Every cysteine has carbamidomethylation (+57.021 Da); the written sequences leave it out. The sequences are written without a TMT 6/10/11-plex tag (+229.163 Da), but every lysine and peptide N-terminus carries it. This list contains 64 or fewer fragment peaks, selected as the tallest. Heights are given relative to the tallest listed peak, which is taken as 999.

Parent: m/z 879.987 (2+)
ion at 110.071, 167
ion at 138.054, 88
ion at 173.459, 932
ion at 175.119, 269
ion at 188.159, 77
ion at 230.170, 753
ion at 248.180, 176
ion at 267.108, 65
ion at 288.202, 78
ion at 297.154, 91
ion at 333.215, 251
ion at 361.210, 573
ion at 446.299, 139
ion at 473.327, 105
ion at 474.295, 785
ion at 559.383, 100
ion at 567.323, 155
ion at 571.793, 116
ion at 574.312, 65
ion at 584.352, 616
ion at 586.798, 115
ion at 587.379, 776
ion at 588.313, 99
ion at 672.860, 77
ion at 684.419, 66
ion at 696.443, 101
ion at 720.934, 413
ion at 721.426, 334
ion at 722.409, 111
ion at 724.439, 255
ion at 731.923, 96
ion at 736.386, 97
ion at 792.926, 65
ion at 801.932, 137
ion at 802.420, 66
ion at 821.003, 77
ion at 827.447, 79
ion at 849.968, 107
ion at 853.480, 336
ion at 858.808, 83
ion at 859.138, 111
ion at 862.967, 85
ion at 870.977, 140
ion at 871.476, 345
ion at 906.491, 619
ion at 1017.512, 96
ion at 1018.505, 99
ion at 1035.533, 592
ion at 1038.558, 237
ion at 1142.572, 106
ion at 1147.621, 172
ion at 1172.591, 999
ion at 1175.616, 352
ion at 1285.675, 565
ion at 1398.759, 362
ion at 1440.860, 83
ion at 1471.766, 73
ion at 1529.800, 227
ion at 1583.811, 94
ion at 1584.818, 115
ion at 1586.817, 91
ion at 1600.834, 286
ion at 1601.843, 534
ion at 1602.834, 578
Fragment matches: 110.07 Imm-H, 175.12 y1, 230.17 whole tag, 267.11 internal HE, 288.20 y2, 297.15 internal PAQ, 333.22 a1, 361.21 b1, 446.30 a2, 474.30 b2, 559.38 a3, 567.32 y5-NH3, 584.35 y5, 586.80 y10 2+, 587.38 b3, 588.31 b8 2+, 696.44 a4, 724.44 b4, 736.39 b11 2+, 792.93 b12 2+, 853.48 b5, 870.98 prec-H2O 2+, 871.48 prec-NH3 2+, 906.49 y8, 1017.51 y9-H2O, 1018.51 y9-NH3, 1035.53 y9, 1038.56 b7, 1147.62 a8, 1172.59 y10, 1175.62 b8, 1285.68 y11, 1398.76 y12, 1471.77 b11
Best match: MLLHEGQHPAQLR
Estimated confidence: 99%
Matched intensity: 66%; Bond coverage: 9 of 12; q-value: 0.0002; From protein: Pyrroline-5-carboxylate reductase 3 (PYCR3, Q53H96); Order not shown by the fragments: G6-Q7, P9-Q11

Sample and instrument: Species: Homo sapiens. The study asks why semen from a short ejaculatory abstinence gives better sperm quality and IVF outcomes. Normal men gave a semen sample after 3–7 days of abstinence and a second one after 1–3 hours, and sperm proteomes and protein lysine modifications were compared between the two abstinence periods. Recorded for this sample: material: sperm from semen; clinical group: normal. Protease for the digest: trypsin. Measured on Orbitrap Fusion (HCD).